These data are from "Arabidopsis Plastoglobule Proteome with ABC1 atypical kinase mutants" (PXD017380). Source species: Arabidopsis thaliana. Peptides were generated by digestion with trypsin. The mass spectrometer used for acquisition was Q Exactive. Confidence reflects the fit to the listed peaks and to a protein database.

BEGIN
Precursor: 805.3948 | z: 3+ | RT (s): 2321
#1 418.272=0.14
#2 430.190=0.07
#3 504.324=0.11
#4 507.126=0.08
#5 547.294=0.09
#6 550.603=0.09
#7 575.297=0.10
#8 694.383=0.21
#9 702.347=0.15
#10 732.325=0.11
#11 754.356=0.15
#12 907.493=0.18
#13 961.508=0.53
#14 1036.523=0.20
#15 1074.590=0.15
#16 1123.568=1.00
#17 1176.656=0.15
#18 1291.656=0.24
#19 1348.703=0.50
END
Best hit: AQLEM(ox)IM(ox)SANGLSENVFEIASK - 0.90
Mods: oxidation on M5 and oxidation on M7; Chemical formula: C102H168N26O37S2; Calculated monoisotopic mass: 2413.1505 Da; Bonds covered: 6 of 21; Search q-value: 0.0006; Measured neutral mass: 2413.163 Da
Peak identities:
418.272	y4
694.383	y6
702.347	b6
907.493	y8
1036.523	y9
1123.568	y10